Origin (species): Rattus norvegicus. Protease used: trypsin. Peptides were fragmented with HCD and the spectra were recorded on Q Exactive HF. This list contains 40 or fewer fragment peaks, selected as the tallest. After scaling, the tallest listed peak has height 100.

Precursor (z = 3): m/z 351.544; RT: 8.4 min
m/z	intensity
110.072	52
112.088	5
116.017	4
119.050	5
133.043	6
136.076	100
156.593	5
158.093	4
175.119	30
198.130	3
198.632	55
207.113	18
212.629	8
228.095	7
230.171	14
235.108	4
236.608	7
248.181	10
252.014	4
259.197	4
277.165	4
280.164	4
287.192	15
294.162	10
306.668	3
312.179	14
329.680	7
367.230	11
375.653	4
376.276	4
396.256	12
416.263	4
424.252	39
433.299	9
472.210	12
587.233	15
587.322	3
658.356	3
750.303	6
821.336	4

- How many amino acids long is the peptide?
  It has 7 residues.

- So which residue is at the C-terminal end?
  Arginine, i.e. R.

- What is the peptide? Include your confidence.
  [TMT6plex]-HVQVANR
ID confidence: 85%
Could also be: other, 15%

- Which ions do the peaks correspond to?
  [(110.072, "immonium H"), (175.119, "y1"), (230.171, "intact tag"), (367.230, "b1"), (294.162, "y5^2+"), (112.088, "immonium R-17"), (158.093, "y1-17"), (587.322, "y5")]

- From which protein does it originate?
  ALMS1, centrosome and basal body associated protein (Alms1, A0A8I6G4M9), residues 3335 to 3341.

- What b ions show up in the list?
  b1.